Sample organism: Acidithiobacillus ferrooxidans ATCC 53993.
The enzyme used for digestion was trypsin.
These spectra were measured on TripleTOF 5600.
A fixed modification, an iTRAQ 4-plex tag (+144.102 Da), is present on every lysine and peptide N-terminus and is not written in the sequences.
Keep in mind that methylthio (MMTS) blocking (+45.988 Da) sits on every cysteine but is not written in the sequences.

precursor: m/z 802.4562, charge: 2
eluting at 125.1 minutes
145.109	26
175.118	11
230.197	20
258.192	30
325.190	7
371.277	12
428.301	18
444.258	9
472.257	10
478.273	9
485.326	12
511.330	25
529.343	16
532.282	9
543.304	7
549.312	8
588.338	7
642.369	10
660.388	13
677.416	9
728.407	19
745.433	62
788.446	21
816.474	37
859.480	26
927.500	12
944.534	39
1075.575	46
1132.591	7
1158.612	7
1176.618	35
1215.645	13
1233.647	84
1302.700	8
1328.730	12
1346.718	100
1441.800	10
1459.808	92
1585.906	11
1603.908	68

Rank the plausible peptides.
LLGTMQAPVAGFVR - 99%

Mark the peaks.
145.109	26 cleaved tag
175.118	11 y1
230.197	20 a1
258.192	30 b1
325.190	7 ?
371.277	12 b2
428.301	18 b3
444.258	9 ?
472.257	10 internal-PVAGF
478.273	9 y4
485.326	12 ?
511.330	25 b4-H2O
529.343	16 b4
532.282	9 y5-NH3
543.304	7 ?
549.312	8 y5
588.338	7 ?
642.369	10 b5-H2O
660.388	13 b5
677.416	9 ?
728.407	19 y7-NH3
745.433	62 y7
788.446	21 b6
816.474	37 y8
859.480	26 b7
927.500	12 y9-NH3
944.534	39 y9
1075.575	46 y10
1132.591	7 ?
1158.612	7 y11-H2O
1176.618	35 y11
1215.645	13 y12-H2O
1233.647	84 y12
1302.700	8 ?
1328.730	12 y13-H2O
1346.718	100 y13
1441.800	10 ?
1459.808	92 ?
1585.906	11 ?
1603.908	68 precursor